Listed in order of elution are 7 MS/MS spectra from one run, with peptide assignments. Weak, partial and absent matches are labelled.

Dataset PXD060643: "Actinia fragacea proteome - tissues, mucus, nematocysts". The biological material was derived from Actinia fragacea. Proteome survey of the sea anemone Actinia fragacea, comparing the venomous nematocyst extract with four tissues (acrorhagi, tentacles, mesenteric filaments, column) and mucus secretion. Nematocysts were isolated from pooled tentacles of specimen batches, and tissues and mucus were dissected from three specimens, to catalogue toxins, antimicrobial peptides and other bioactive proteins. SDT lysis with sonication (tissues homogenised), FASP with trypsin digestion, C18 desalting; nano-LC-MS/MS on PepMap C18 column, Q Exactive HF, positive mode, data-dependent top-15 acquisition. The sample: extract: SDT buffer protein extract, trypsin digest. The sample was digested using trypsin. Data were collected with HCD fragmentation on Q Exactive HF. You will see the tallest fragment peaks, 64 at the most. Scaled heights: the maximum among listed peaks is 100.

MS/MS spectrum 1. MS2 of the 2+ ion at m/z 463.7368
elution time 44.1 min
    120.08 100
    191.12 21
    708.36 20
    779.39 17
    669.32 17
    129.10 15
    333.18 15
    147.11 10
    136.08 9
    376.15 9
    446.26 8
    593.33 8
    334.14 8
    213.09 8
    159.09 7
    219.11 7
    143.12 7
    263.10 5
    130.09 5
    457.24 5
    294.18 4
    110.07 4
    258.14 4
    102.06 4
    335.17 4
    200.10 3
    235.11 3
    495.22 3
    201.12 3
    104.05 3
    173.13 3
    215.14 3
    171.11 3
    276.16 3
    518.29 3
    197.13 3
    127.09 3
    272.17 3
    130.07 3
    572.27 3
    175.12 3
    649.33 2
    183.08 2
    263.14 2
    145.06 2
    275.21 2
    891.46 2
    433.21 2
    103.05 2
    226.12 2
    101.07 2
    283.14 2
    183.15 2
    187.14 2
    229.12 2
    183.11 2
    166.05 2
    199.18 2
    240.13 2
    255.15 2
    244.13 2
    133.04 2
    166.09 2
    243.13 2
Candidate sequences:
* FADFLGEK, probability 99%
Error: +4.9 ppm
Matched intensity: 64%
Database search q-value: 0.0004
Precursor neutral mass: 925.459 Da
Cleavage: one end was not made by the enzyme
Ions assigned:
    120.08 100 (imm(F))
    191.12 21 (a2)
    708.36 20 (y6)
    779.39 17 (y7)
    669.32 17 (n/a)
    129.10 15 (y1-H2O)
    333.18 15 (y3)
    147.11 10 (y1)
    136.08 9 (n/a)
    376.15 9 (n/a)
    446.26 8 (y4)
    593.33 8 (y5)
    334.14 8 (b3)
    213.09 8 (n/a)
    159.09 7 (n/a)
    219.11 7 (b2)
    143.12 7 (internal LG-CO)
    263.10 5 (internal DF)
    130.09 5 (y1-NH3)
    457.24 5 (n/a)
    294.18 4 (n/a)
    110.07 4 (n/a)
    258.14 4 (y2-H2O)
    102.06 4 (imm(E))
    335.17 4 (n/a)
    200.10 3 (n/a)
    235.11 3 (internal DF-CO)
    495.22 3 (n/a)
    201.12 3 (n/a)
    104.05 3 (n/a)
    173.13 3 (n/a)
    215.14 3 (n/a)
    171.11 3 (internal LG)
    276.16 3 (y2)
    518.29 3 (n/a)
    197.13 3 (n/a)
    127.09 3 (n/a)
    272.17 3 (n/a)
    130.07 3 (n/a)
    572.27 3 (n/a)
    175.12 3 (n/a)
    649.33 2 (n/a)
    183.08 2 (n/a)
    263.14 2 (n/a)
    145.06 2 (n/a)
    275.21 2 (n/a)
    891.46 2 (n/a)
    433.21 2 (internal DFLG)
    103.05 2 (n/a)
    226.12 2 (n/a)
    101.07 2 (n/a)
    283.14 2 (n/a)
    183.15 2 (n/a)
    187.14 2 (n/a)
    229.12 2 (n/a)
    183.11 2 (n/a)
    166.05 2 (n/a)
    199.18 2 (n/a)
    240.13 2 (n/a)
    255.15 2 (n/a)
    244.13 2 (n/a)
    133.04 2 (n/a)
    166.09 2 (n/a)
    243.13 2 (n/a)

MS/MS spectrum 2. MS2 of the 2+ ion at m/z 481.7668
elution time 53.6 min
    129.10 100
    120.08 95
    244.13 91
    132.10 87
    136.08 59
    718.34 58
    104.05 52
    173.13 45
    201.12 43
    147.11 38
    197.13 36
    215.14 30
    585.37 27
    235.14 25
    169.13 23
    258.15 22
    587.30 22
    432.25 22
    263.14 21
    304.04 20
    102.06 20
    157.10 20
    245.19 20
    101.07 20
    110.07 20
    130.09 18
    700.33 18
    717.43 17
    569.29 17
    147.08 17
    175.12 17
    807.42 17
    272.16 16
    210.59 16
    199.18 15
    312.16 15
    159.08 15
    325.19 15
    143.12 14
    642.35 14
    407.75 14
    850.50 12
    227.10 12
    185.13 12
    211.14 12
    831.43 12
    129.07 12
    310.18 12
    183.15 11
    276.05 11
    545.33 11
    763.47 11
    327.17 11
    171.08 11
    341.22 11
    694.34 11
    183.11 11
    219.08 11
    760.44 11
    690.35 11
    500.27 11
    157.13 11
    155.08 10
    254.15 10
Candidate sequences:
* KEELSMLL, probability 98%
Error: +3.8 ppm
Matched intensity: 23%
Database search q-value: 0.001
Precursor neutral mass: 961.519 Da
Cleavage: one end was not made by the enzyme
Ions assigned:
    129.10 100 (n/a)
    120.08 95 (n/a)
    244.13 91 (n/a)
    132.10 87 (y1)
    136.08 59 (n/a)
    718.34 58 (b6)
    104.05 52 (imm(M))
    173.13 45 (n/a)
    201.12 43 (n/a)
    147.11 38 (n/a)
    197.13 36 (n/a)
    215.14 30 (n/a)
    585.37 27 (n/a)
    235.14 25 (n/a)
    169.13 23 (n/a)
    258.15 22 (b2)
    587.30 22 (b5)
    432.25 22 (n/a)
    263.14 21 (n/a)
    304.04 20 (n/a)
    102.06 20 (imm(E))
    157.10 20 (n/a)
    245.19 20 (y2)
    101.07 20 (n/a)
    110.07 20 (n/a)
    130.09 18 (n/a)
    700.33 18 (b6-H2O)
    717.43 17 (n/a)
    569.29 17 (b5-H2O)
    147.08 17 (n/a)
    175.12 17 (n/a)
    807.42 17 (n/a)
    272.16 16 (n/a)
    210.59 16 (n/a)
    199.18 15 (n/a)
    312.16 15 (n/a)
    159.08 15 (n/a)
    325.19 15 (n/a)
    143.12 14 (n/a)
    642.35 14 (n/a)
    407.75 14 (n/a)
    850.50 12 (n/a)
    227.10 12 (n/a)
    185.13 12 (n/a)
    211.14 12 (n/a)
    831.43 12 (b7)
    129.07 12 (n/a)
    310.18 12 (n/a)
    183.15 11 (n/a)
    276.05 11 (n/a)
    545.33 11 (n/a)
    763.47 11 (n/a)
    327.17 11 (n/a)
    171.08 11 (n/a)
    341.22 11 (n/a)
    694.34 11 (n/a)
    183.11 11 (n/a)
    219.08 11 (n/a)
    760.44 11 (n/a)
    690.35 11 (a6)
    500.27 11 (b4)
    157.13 11 (n/a)
    155.08 10 (n/a)
    254.15 10 (n/a)

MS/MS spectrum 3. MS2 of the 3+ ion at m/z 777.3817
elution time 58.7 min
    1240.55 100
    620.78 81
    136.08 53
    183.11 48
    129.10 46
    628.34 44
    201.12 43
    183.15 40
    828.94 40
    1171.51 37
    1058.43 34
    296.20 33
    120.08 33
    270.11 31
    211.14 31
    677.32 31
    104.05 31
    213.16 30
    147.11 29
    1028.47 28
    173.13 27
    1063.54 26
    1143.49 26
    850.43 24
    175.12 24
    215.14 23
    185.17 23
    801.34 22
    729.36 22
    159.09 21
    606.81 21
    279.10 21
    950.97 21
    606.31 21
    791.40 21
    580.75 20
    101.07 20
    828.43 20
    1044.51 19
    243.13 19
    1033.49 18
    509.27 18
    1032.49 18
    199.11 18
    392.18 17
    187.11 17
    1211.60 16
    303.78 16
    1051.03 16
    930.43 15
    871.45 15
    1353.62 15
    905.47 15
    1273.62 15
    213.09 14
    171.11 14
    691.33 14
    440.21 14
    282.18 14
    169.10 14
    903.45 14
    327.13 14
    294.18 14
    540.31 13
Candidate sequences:
* MPTVDEPLATQ(deam)LEDVEKQER picked at isotope +1, probability 55%
* DYLETVQKQC(cam)KSVQSEIM(ox)K, probability 10%
Precursor neutral mass: 2329.123 Da (M+1 peak)
Ions assigned, assuming the first:
    1240.55 100 (n/a)
    620.78 81 (n/a)
    136.08 53 (n/a)
    183.11 48 (n/a)
    129.10 46 (n/a)
    628.34 44 (n/a)
    201.12 43 (n/a)
    183.15 40 (n/a)
    828.94 40 (y14^2)
    1171.51 37 (n/a)
    1058.43 34 (n/a)
    296.20 33 (n/a)
    120.08 33 (n/a)
    270.11 31 (n/a)
    211.14 31 (n/a)
    677.32 31 (n/a)
    104.05 31 (imm(M))
    213.16 30 (n/a)
    147.11 29 (n/a)
    1028.47 28 (n/a)
    173.13 27 (n/a)
    1063.54 26 (n/a)
    1143.49 26 (n/a)
    850.43 24 (n/a)
    175.12 24 (y1)
    215.14 23 (n/a)
    185.17 23 (n/a)
    801.34 22 (n/a)
    729.36 22 (n/a)
    159.09 21 (n/a)
    606.81 21 (n/a)
    279.10 21 (n/a)
    950.97 21 (y16^2)
    606.31 21 (n/a)
    791.40 21 (n/a)
    580.75 20 (n/a)
    101.07 20 (imm(Q))
    828.43 20 (n/a)
    1044.51 19 (n/a)
    243.13 19 (n/a)
    1033.49 18 (y8+i)
    509.27 18 (n/a)
    1032.49 18 (y8)
    199.11 18 (n/a)
    392.18 17 (n/a)
    187.11 17 (n/a)
    1211.60 16 (n/a)
    303.78 16 (n/a)
    1051.03 16 (y18^2)
    930.43 15 (n/a)
    871.45 15 (n/a)
    1353.62 15 (n/a)
    905.47 15 (n/a)
    1273.62 15 (n/a)
    213.09 14 (n/a)
    171.11 14 (n/a)
    691.33 14 (n/a)
    440.21 14 (n/a)
    282.18 14 (n/a)
    169.10 14 (n/a)
    903.45 14 (y7)
    327.13 14 (n/a)
    294.18 14 (n/a)
    540.31 13 (n/a)

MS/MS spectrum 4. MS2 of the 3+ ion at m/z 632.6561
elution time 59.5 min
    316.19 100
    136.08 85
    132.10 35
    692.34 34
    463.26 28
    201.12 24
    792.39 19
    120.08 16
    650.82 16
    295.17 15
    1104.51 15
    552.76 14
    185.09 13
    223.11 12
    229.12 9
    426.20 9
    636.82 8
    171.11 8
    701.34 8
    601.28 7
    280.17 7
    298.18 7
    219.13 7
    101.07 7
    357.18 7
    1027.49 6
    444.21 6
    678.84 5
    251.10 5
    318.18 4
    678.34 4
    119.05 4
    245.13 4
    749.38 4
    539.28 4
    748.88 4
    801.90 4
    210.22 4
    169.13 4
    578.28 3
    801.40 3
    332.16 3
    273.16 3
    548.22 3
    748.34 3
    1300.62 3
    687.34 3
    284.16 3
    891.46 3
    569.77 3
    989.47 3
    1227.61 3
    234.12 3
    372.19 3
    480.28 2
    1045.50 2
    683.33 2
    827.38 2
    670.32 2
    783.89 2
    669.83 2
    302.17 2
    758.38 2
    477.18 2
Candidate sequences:
* DIQSIASHHDPVTISYL, probability 99%
Error: +2.1 ppm
Matched intensity: 58%
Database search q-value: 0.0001
Precursor neutral mass: 1894.946 Da
Cleavage: one end was not made by the enzyme
Ions assigned:
    316.19 100 (n/a)
    136.08 85 (imm(Y))
    132.10 35 (y1)
    692.34 34 (b13-H2O^2)
    463.26 28 (n/a)
    201.12 24 (a2)
    792.39 19 (b15-H2O^2)
    120.08 16 (n/a)
    650.82 16 (b12^2)
    295.17 15 (y2)
    1104.51 15 (b10)
    552.76 14 (b10^2)
    185.09 13 (n/a)
    223.11 12 (internal SY-CO)
    229.12 9 (b2)
    426.20 9 (b4-H2O)
    636.82 8 (n/a)
    171.11 8 (n/a)
    701.34 8 (b13^2)
    601.28 7 (b11^2)
    280.17 7 (internal PVT-H2O)
    298.18 7 (internal PVT)
    219.13 7 (n/a)
    101.07 7 (imm(Q))
    357.18 7 (b3)
    1027.49 6 (n/a)
    444.21 6 (b4)
    678.84 5 (n/a)
    251.10 5 (internal SY)
    318.18 4 (n/a)
    678.34 4 (n/a)
    119.05 4 (n/a)
    245.13 4 (n/a)
    749.38 4 (b14-H2O^2+i)
    539.28 4 (b5-H2O)
    748.88 4 (b14-H2O^2)
    801.90 4 (b15^2+i)
    210.22 4 (n/a)
    169.13 4 (n/a)
    578.28 3 (n/a)
    801.40 3 (b15^2)
    332.16 3 (n/a)
    273.16 3 (n/a)
    548.22 3 (n/a)
    748.34 3 (n/a)
    1300.62 3 (b12)
    687.34 3 (n/a)
    284.16 3 (internal TIS-H2O)
    891.46 3 (n/a)
    569.77 3 (n/a)
    989.47 3 (b9)
    1227.61 3 (n/a)
    234.12 3 (n/a)
    372.19 3 (n/a)
    480.28 2 (n/a)
    1045.50 2 (n/a)
    683.33 2 (n/a)
    827.38 2 (n/a)
    670.32 2 (n/a)
    783.89 2 (n/a)
    669.83 2 (n/a)
    302.17 2 (internal TIS)
    758.38 2 (n/a)
    477.18 2 (internal SHHD)

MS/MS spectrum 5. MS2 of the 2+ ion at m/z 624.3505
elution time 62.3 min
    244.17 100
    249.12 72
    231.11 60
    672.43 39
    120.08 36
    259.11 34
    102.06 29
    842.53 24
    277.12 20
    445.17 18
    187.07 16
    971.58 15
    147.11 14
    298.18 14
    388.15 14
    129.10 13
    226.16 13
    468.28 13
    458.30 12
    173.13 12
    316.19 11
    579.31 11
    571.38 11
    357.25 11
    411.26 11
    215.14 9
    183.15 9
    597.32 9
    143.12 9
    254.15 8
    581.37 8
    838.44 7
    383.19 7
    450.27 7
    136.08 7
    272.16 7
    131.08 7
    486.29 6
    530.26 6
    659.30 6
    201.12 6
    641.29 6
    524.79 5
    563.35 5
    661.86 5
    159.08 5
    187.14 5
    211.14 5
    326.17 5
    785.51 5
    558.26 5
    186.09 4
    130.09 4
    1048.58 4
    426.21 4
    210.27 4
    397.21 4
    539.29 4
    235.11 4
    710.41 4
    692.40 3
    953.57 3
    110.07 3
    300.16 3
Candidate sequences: unassigned
Precursor neutral mass: 1246.686 Da

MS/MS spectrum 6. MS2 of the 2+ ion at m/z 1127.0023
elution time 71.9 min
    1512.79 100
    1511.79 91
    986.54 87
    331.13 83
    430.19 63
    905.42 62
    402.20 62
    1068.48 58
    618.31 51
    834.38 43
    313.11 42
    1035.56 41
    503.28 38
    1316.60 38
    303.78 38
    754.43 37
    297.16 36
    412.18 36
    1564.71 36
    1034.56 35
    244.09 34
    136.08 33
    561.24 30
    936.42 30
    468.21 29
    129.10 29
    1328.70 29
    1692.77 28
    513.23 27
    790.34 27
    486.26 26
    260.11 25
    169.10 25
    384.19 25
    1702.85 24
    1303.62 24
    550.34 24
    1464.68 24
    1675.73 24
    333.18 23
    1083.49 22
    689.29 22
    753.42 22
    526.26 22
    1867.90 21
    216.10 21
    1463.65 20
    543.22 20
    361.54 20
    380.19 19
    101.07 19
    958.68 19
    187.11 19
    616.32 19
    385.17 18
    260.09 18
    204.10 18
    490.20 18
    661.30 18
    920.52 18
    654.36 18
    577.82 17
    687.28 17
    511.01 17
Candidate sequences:
* AGADVM(ox)QTFTFYASEDKLEN, probability 90%
Error: -1.9 ppm
Matched intensity: 32%
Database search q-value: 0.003
Precursor neutral mass: 2251.990 Da
Cleavage: one end was not made by the enzyme
Ions assigned:
    1512.79 100 (n/a)
    1511.79 91 (n/a)
    986.54 87 (n/a)
    331.13 83 (n/a)
    430.19 63 (n/a)
    905.42 62 (y8)
    402.20 62 (n/a)
    1068.48 58 (y9)
    618.31 51 (y5)
    834.38 43 (y7)
    313.11 42 (n/a)
    1035.56 41 (n/a)
    503.28 38 (y4)
    1316.60 38 (y11)
    303.78 38 (n/a)
    754.43 37 (n/a)
    297.16 36 (n/a)
    412.18 36 (internal TFY)
    1564.71 36 (y13)
    1034.56 35 (n/a)
    244.09 34 (y2-H2O)
    136.08 33 (imm(Y))
    561.24 30 (b6)
    936.42 30 (n/a)
    468.21 29 (n/a)
    129.10 29 (n/a)
    1328.70 29 (n/a)
    1692.77 28 (y14)
    513.23 27 (n/a)
    790.34 27 (b8)
    486.26 26 (y4-NH3)
    260.11 25 (n/a)
    169.10 25 (n/a)
    384.19 25 (n/a)
    1702.85 24 (n/a)
    1303.62 24 (n/a)
    550.34 24 (n/a)
    1464.68 24 (n/a)
    1675.73 24 (y14-NH3)
    333.18 23 (n/a)
    1083.49 22 (n/a)
    689.29 22 (b7)
    753.42 22 (n/a)
    526.26 22 (n/a)
    1867.90 21 (n/a)
    216.10 21 (n/a)
    1463.65 20 (n/a)
    543.22 20 (b6-H2O)
    361.54 20 (n/a)
    380.19 19 (n/a)
    101.07 19 (a2)
    958.68 19 (n/a)
    187.11 19 (n/a)
    616.32 19 (n/a)
    385.17 18 (n/a)
    260.09 18 (n/a)
    204.10 18 (n/a)
    490.20 18 (internal DVM(ox)Q)
    661.30 18 (a7)
    920.52 18 (n/a)
    654.36 18 (n/a)
    577.82 17 (n/a)
    687.28 17 (n/a)
    511.01 17 (n/a)

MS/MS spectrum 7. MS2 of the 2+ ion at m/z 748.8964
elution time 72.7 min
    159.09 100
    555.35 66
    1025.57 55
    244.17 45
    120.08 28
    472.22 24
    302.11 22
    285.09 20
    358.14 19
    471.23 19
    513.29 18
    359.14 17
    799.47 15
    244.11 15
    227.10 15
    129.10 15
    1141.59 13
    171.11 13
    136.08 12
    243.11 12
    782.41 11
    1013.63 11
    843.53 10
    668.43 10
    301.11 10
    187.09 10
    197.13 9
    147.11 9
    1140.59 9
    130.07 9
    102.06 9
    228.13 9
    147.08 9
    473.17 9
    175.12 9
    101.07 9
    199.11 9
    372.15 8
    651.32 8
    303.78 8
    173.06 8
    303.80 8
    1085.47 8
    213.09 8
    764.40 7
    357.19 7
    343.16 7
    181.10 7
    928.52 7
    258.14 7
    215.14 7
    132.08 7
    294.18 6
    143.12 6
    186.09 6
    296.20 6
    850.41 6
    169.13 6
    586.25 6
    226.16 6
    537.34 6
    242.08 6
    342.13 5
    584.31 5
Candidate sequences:
* LGWDPEMIPTLPK, probability 99%
Error: +2.5 ppm
Matched intensity: 65%
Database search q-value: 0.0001
Precursor neutral mass: 1495.778 Da
Cleavage: one end was not made by the enzyme
Ions assigned:
    159.09 100 (imm(W))
    555.35 66 (y5)
    1025.57 55 (y9)
    244.17 45 (y2)
    120.08 28 (n/a)
    472.22 24 (b4)
    302.11 22 (internal WD)
    285.09 20 (n/a)
    358.14 19 (internal PEM)
    471.23 19 (internal PEMI)
    513.29 18 (y9^2)
    359.14 17 (internal GWD)
    799.47 15 (y7)
    244.11 15 (internal GW)
    227.10 15 (internal PE)
    129.10 15 (y1-H2O)
    1141.59 13 (n/a)
    171.11 13 (b2)
    136.08 12 (n/a)
    243.11 12 (n/a)
    782.41 11 (n/a)
    1013.63 11 (n/a)
    843.53 10 (n/a)
    668.43 10 (y6)
    301.11 10 (n/a)
    187.09 10 (n/a)
    197.13 9 (internal TL-H2O)
    147.11 9 (y1)
    1140.59 9 (y10)
    130.07 9 (n/a)
    102.06 9 (imm(E))
    228.13 9 (n/a)
    147.08 9 (n/a)
    473.17 9 (internal DPEM)
    175.12 9 (n/a)
    101.07 9 (n/a)
    199.11 9 (internal PT)
    372.15 8 (n/a)
    651.32 8 (n/a)
    303.78 8 (n/a)
    173.06 8 (n/a)
    303.80 8 (n/a)
    1085.47 8 (n/a)
    213.09 8 (internal DP)
    764.40 7 (n/a)
    357.19 7 (b3)
    343.16 7 (n/a)
    181.10 7 (internal PT-H2O)
    928.52 7 (y8)
    258.14 7 (n/a)
    215.14 7 (internal TL)
    132.08 7 (n/a)
    294.18 6 (n/a)
    143.12 6 (a2)
    186.09 6 (n/a)
    296.20 6 (n/a)
    850.41 6 (n/a)
    169.13 6 (n/a)
    586.25 6 (n/a)
    226.16 6 (y2-H2O)
    537.34 6 (y5-H2O)
    242.08 6 (n/a)
    342.13 5 (internal DPE)
    584.31 5 (n/a)